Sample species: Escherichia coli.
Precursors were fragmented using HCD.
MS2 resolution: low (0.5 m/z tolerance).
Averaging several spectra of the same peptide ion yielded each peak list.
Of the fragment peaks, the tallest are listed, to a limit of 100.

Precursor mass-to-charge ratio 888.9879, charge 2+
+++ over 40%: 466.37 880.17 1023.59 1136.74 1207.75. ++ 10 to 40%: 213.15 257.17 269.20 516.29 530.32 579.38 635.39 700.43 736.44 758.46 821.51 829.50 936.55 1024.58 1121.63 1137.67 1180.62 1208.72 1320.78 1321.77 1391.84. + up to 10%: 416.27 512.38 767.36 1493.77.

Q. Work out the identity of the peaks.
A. 466.37 [y4]; 579.38 [y5]; 821.51 [y7]; 936.55 [y8]; 1023.59 [y9]; 512.38 [y9²⁺]; 1136.74 [y10]; 1207.75 [y11]; 1320.78 [y12]; 1391.84 [y13]; 257.17 [b2]; 736.44 [b7-H2O]; 1180.62 [b11-H2O]; 1493.77 [b14-H2O]; 880.17 [precursor-H2O²⁺]; 1024.58 [y9+i]; 1137.67 [y10+i]; 1208.72 [y11+i]; 1321.77 [y12+i]

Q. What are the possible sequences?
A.
1. QQEALALSDELIAEL[+6.0201]K	99%

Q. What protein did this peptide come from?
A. FMN-dependent NADH:quinone oxidoreductase (azoR, P41407), residues 70 to 85.

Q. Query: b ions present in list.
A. b2.

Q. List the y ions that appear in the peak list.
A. y4, y5, y7, y8, y9, y10, y11, y12 and y13.